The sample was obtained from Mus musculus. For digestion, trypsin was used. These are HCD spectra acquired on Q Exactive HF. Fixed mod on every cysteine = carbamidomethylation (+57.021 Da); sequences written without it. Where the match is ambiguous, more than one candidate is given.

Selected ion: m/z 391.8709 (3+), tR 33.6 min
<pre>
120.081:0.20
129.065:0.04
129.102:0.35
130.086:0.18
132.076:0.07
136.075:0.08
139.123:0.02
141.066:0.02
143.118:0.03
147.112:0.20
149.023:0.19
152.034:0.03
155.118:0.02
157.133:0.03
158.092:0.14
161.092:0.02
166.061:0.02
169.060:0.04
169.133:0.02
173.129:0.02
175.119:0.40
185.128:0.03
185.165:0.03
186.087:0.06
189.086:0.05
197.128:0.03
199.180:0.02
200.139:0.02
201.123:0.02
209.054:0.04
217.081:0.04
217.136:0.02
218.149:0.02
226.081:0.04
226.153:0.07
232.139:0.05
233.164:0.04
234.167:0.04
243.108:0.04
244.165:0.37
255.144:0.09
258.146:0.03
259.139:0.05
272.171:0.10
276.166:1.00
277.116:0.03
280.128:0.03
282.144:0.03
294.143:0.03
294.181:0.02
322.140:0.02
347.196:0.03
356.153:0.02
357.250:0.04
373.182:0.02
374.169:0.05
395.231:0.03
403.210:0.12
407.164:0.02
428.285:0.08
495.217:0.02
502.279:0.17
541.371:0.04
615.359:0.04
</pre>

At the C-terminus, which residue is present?
The residue is arginine (R).

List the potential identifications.
GQTSGQIVMPR
Estimated probability: 99%

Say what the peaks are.
158.092  a2
169.060  b2-NH3
175.119  y1
186.087  b2
255.144  y2-NH3
259.139  a3
272.171  y2
356.153  b4-H2O
374.169  b4
403.210  y3
502.279  y4
615.359  y5

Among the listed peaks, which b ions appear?
b2 and b4.

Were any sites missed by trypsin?
No site was missed.